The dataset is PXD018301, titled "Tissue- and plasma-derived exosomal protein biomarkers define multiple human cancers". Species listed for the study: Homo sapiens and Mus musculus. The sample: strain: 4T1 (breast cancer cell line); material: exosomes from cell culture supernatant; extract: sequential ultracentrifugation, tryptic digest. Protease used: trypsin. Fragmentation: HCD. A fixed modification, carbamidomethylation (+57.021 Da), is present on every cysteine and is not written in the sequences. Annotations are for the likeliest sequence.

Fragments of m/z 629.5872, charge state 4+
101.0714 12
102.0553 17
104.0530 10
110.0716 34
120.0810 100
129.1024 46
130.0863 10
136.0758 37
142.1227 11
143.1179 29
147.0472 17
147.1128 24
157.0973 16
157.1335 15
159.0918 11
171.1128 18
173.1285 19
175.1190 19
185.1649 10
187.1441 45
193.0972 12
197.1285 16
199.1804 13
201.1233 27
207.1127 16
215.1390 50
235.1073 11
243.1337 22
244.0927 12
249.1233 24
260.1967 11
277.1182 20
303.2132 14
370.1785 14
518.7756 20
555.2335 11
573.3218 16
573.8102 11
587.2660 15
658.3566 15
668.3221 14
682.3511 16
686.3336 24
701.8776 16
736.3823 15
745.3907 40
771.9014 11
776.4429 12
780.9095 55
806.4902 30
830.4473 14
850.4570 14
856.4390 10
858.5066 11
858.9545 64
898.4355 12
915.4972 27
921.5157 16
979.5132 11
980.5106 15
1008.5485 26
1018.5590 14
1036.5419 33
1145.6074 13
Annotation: 102.0553 (immonium E) | 110.0716 (immonium H) | 120.0810 (immonium F) | 129.1024 (y1-H2O+) | 130.0863 (y1-NH3+) | 143.1179 (AV-CO internal) | 147.1128 (y1+) | 157.0973 (GV internal) | 171.1128 (AV internal) | 173.1285 (SL-CO internal) | 187.1441 (a2+) | 197.1285 (b2-H2O+) | 201.1233 (SL internal) | 207.1127 (FS-CO internal) | 215.1390 (b2+) | 235.1073 (FS internal) | 244.0927 (GDA internal) | 303.2132 (y2+) | 587.2660 (b6+) | 658.3566 (y12++) | 668.3221 (b7-H2O+) | 686.3336 (b7+) | 701.8776 (y13++) | 736.3823 (y14-H2O++) | 745.3907 (y14++) | 771.9014 (y15-H2O++) | 780.9095 (y15++) | 806.4902 (y7+) | 830.4473 (y16++) | 856.4390 (b9+) | 858.9545 (y17++) | 915.4972 (y18++) | 921.5157 (y8+) | 1008.5485 (y9+) | 1145.6074 (y10+)
Candidate sequences:
#1 ITEGDAVIGVASSGLHSN(deam)GFSLVRK (firm, 98%)
Modified residues: deamidation on N18
Molecular formula: C109H179N31O37
Calculated mass: 2514.3078 Da
Precursor error: +4.7 ppm
Explained intensity: 67%
Bond coverage: 15 of 24
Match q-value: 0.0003
Protein match: Trifunctional purine biosynthetic protein adenosine-3 (Gart, Q64737)
Measured neutral mass: 2514.320 Da